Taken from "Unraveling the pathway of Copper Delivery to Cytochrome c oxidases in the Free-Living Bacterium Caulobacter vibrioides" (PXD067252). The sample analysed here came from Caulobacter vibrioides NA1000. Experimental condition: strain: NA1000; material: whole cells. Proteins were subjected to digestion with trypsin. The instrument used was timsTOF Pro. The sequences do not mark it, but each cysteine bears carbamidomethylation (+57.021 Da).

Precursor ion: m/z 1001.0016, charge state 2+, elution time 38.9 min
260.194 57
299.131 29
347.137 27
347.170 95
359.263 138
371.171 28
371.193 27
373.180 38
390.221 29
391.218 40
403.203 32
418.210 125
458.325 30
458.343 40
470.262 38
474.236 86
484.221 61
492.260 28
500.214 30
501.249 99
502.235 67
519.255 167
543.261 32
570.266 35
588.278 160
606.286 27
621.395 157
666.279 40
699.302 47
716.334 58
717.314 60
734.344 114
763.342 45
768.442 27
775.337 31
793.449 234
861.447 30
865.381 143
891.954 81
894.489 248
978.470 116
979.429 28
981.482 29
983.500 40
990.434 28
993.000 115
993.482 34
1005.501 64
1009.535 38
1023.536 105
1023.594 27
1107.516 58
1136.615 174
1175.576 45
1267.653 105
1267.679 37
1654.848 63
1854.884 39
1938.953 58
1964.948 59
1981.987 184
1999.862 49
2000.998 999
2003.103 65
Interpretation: FAQATSQMLETGDYVVIK - 0.65; or FAQATSQMIETGDYVVIK - 0.30
Measured neutral mass: 1999.989 Da
Peak assignments for the first candidate: 2000.998 (precursor), 894.489 (y8), 793.449 (y7), 1136.615 (y10), 519.255 (b5), 588.278 (b6-18), 621.395 (y5), 865.381 (b8), 359.263 (y3), 418.210 (b4), 978.470 (b9), 734.344 (b7), 1023.536 (y9), 1267.653 (y11), 501.249 (b5-18), 347.170 (b3), 891.954 (y16^2+), 502.235 (b5-17), 1654.848 (y15), 717.314 (b7-17), 1107.516 (b10), 716.334 (b7-18), 260.194 (y2), 1854.884 (b17), 458.325 (y4), 606.286 (b6), 347.137 (SQM internal)